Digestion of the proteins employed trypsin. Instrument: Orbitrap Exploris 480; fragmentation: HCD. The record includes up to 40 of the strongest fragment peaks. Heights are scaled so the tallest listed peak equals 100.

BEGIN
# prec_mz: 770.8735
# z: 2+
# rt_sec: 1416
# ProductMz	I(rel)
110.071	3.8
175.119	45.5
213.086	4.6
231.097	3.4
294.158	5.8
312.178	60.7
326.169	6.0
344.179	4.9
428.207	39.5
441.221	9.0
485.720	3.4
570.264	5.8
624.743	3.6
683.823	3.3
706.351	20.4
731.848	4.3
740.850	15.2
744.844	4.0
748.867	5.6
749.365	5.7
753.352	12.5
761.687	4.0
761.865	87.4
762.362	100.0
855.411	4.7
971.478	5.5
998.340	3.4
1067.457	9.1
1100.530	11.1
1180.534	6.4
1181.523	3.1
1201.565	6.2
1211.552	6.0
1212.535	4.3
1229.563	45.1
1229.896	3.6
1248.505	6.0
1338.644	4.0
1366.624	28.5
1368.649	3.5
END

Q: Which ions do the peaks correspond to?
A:
* 175.119 = y1
* 312.178 = y2
* 441.221 = y3
* 570.264 = y4
* 855.411 = y6
* 428.207 = y6++
* 485.720 = y7++
* 706.351 = y11++
* 231.097 = b2
* 344.179 = b3
* 971.478 = b8
* 1100.530 = b9
* 1229.563 = b10
* 1366.624 = b11
* 683.823 = b11++
* 1067.457 = y8-NH3
* 1180.534 = y9-NH3
* 213.086 = b2-H2O
* 326.169 = b3-H2O
* 1211.552 = b10-H2O
* 1212.535 = b10-NH3
* 1201.565 = a10
* 761.865 = parent-H2O++
* 762.362 = parent-NH3++
* 110.071 = Imm-H

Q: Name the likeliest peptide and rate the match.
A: ETILNDREEEHR
Conf.: near certain, 99%

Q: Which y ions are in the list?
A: y1, y2, y3, y4, y6, y7 and y11.

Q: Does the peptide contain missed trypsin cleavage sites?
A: Uncut after R7; total 1.

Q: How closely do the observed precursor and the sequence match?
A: Using the theoretical m/z of 770.8712, one obtains an error of +3.0 ppm.